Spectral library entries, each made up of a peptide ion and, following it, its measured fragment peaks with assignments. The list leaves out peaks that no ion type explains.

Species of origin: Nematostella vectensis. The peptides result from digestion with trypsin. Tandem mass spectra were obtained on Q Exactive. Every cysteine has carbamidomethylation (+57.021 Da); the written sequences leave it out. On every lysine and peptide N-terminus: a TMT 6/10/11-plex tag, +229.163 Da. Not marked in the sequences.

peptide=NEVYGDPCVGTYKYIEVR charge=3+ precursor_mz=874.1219
102.055 31 E immonium
112.087 40 R-NH3 immonium
133.043 54 C(cam) immonium
136.075 128 Y immonium
175.118 316 y1+
230.095 69 internal PC-CO
230.169 574 tag ion
258.090 139 internal PC
274.186 520 y2+
316.217 39 a1+
336.118 37 internal YGD
344.212 157 b1+
357.157 31 internal PCV
403.229 30 y3+
445.260 77 a2+
473.254 380 b2+
544.327 46 a3+
572.323 266 b3+
735.384 144 b4+
792.407 70 b5+
907.432 999 b6+
1036.631 38 y6+
1074.539 34 y16++
1174.073 36 b16++
1199.692 45 y7+
1357.761 200 y9+
1456.825 75 y10+
1616.854 35 y11+
1695.897 36 y12-H2O+
1713.913 900 y12+
2049.010 38 y15+
Posterior probability: 0.99

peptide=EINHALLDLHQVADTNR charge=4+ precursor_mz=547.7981
101.071 56 Q immonium
110.071 999 H immonium
112.087 15 R-NH3 immonium
157.133 27 internal AL-CO
158.092 18 y1-NH3+
175.118 82 y1+
185.128 31 internal AL
199.180 17 internal LL-CO
209.102 15 internal HA
223.154 22 internal LH-CO
227.174 13 internal LL
230.169 36 tag ion
251.149 62 internal LH
266.124 37 internal HQ
272.134 20 y2-NH3+
331.217 13 a1+
342.201 36 internal LLD
353.198 14 b4-H2O++
359.211 58 b1+
373.181 14 y3-NH3+
379.208 22 internal LHQ
390.208 172 y3+
413.238 19 internal ALLD
472.295 53 b2+
505.235 50 y4+
558.344 31 a3+
586.338 324 b3+
641.328 12 y11++
675.339 176 y6+
695.401 130 a4+
706.369 105 b4-NH3+
723.396 343 b4+
766.438 34 a5+
777.407 50 b5-NH3+
785.387 57 y7-H2O+
786.372 56 y7-NH3+
794.433 241 b5+
803.398 127 y7+
890.491 16 b6-NH3+
907.517 102 b6+
940.456 98 y8+
1020.602 20 b7+
1036.513 15 y9-NH3+
1053.538 27 y9+
1118.600 60 b8-NH3+
1135.628 263 b8+
1151.536 168 y10-NH3+
1168.568 29 y10+
1248.708 26 b9+
1465.764 12 y13+
Posterior probability: 0.99

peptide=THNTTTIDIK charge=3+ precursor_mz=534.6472
110.071 74 H immonium
187.143 201 internal TI-CO
198.086 44 internal NT-H2O
215.138 44 internal TI
216.097 47 internal NT
230.169 613 tag ion
331.216 124 b1+
376.274 852 y1+
440.280 306 a2+
450.265 43 b2-H2O+
468.275 209 b2+
489.358 848 y2+
554.322 88 a3+
582.317 999 b3+
604.384 804 y3+
655.370 124 a4+
665.354 441 b4-H2O+
683.364 588 b4+
717.468 267 y4+
766.401 296 b5-H2O+
784.412 116 b5+
818.515 206 y5+
867.448 247 b6-H2O+
919.563 69 y6+
1113.568 49 b8+
Posterior probability: 0.99